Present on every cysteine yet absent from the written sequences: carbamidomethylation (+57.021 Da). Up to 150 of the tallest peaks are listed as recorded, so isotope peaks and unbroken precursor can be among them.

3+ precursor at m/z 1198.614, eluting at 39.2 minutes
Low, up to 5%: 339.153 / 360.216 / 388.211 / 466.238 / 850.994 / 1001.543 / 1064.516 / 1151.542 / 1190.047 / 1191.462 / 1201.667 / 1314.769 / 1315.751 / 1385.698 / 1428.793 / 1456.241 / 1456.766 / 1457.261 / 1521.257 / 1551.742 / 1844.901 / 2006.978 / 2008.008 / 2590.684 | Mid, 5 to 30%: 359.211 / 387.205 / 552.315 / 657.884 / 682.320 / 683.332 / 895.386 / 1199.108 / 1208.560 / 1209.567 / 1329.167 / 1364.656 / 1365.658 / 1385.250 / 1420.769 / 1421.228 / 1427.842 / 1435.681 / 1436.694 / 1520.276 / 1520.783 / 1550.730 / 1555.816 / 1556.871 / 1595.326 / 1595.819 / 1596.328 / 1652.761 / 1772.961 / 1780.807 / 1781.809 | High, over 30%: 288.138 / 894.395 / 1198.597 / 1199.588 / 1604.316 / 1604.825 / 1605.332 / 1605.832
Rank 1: VGMVPAGAAALIAAGHTVLIETN(+0.98)AGVGSGIPDSEYQR
Match confidence: high
PTMs: deamidation on N23
From protein: Alanine dehydrogenase (ald, Q1D4V2)
Organism: Myxococcus xanthus
Matched peaks:
288.138,b3
359.211,a4
360.216,a4 isotope
387.205,b4
388.211,b4 isotope
466.238,y3
682.320,y5
850.994,b19++
894.395,y7
1064.516,y9
1151.542,y10
1208.560,y11
1209.567,y11 isotope
1364.656,y13
1365.658,y13 isotope
1435.681,y14
1436.694,y14 isotope
1456.241,y29++
1456.766,b32++
1457.261,b32++ isotope
1520.276,y31++
1520.783,y31++ isotope
1550.730,y15
1551.742,y15 isotope
1555.816,y32++
1595.326,y33-H2O++
1595.819,y33-H2O++ isotope
1596.328,y33-H2O++ 2nd isotope
1604.316,y33++
1604.825,y33++ isotope
1605.332,y33++ 2nd isotope
1605.832,y33++ 3rd isotope
1780.807,y17
1781.809,y17 isotope
2006.978,y19

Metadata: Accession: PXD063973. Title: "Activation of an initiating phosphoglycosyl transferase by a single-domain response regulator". Sampled organism(s): Myxococcus xanthus DK 1622. The sample: strain: DK1622 background; material: cells. The proteins were cleaved with trypsin. These are HCD spectra acquired on Orbitrap Exploris 480.